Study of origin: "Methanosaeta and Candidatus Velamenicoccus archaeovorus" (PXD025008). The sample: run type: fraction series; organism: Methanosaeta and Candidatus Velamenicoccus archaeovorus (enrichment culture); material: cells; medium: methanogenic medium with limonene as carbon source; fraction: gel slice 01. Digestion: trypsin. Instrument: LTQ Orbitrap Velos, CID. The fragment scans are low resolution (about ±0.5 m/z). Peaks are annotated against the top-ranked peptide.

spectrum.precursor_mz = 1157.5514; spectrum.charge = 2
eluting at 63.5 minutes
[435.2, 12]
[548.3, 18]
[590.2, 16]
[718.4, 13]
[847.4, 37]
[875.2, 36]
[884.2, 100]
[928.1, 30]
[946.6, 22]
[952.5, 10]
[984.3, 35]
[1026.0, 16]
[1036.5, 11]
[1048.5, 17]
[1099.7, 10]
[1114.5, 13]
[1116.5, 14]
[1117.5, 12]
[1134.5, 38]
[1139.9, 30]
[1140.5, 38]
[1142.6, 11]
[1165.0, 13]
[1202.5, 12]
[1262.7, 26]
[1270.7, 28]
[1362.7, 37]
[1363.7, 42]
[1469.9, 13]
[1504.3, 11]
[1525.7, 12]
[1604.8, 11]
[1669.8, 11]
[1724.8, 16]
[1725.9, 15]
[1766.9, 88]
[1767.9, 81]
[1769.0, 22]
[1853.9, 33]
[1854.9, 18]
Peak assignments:
590.2  y5
718.4  y6
847.4  y7
946.6  y8
1362.7  y12
1525.7  y13
1669.8  y15
1766.9  y16
884.2  y16++
1853.9  y17
984.3  y18++
1048.5  y19++
548.3  b5
952.5  b9
1724.8  b16
875.2  y16-H2O++
1134.5  b11-H2O
1725.9  b16 iso1
1767.9  y16 iso1
1854.9  y17 iso1
Peptide: FAELSPGSYTVSEVEQAGWTR
Assignment confidence: secure, 99%
PTMs: none; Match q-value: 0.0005; Order not fixed by the main ion series: F1-A2, G7-S8, T10-E13, A17-R21